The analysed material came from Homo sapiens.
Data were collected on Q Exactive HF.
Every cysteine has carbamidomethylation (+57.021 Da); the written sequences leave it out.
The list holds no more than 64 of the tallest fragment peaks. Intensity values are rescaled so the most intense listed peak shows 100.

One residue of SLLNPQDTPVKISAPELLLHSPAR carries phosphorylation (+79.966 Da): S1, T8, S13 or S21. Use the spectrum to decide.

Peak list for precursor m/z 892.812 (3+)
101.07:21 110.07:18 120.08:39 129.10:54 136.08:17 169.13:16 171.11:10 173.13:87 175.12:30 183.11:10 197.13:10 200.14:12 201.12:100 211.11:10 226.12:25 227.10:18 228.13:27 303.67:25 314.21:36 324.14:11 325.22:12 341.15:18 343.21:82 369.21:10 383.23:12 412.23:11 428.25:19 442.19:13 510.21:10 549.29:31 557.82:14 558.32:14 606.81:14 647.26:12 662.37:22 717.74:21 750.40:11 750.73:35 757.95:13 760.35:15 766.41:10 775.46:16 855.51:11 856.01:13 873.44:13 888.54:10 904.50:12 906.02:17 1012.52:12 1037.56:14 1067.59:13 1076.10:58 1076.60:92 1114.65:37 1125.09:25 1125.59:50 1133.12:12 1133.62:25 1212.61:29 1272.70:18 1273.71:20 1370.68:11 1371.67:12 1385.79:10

Placement on S21 fits y_10(2+) at 606.81, y_6 at 760.35 and y_10 at 1212.61; placement on S13 does not. Ion(s) y_10(2+) at 606.81, y_6 at 760.35 and y_10 at 1212.61: match for S21, no match for T8. ion(s): b_2 at 201.12, b_3 at 314.21 and y_10 at 1212.61 | fits: S21 | does not fit: S1. S21 carries the modification: SLLNPQDTPVKISAPELLLHS[+79.9663]PAR.

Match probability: 0.99
Annotated peaks: 101.07 is immonium Q; 110.07 is immonium H; 169.13 is PV-28 internal; 173.13 is a_2; 175.12 is y_1; 183.11 is b_2-18; 197.13 is PV internal; 200.14 is LN-28 internal; 201.12 is b_2; 226.12 is PQ internal; 227.10 is PE internal; 228.13 is LN internal; 314.21 is b_3; 324.14 is y_5(2+); 325.22 is PVK internal; 341.15 is PQD internal; 343.21 is y_3; 369.21 is ISAP internal; 412.23 is y_4-98; 428.25 is b_4; 442.19 is PQDT internal; 510.21 is y_4; 549.29 is y_5-98; 557.82 is y_10-98(2+); 558.32 is y_10-98(2+) 13C; 606.81 is y_10(2+); 647.26 is y_5; 662.37 is y_6-98; 760.35 is y_6; 775.46 is y_7-98; 855.51 is y_16-98(2+); 856.01 is y_16-98(2+) 13C; 873.44 is y_7; 888.54 is y_8-98; 904.50 is y_16(2+); 1076.10 is y_20-98(2+); 1076.60 is y_20-98(2+) 13C; 1114.65 is y_10-98; 1125.09 is y_20(2+); 1125.59 is y_20(2+) 13C; 1133.12 is y_21-98(2+); 1133.62 is y_21-98(2+) 13C; 1212.61 is y_10; 1272.70 is y_12-98; 1273.71 is y_12-98 13C; 1370.68 is y_12; 1371.67 is y_12 13C; 1385.79 is y_13-98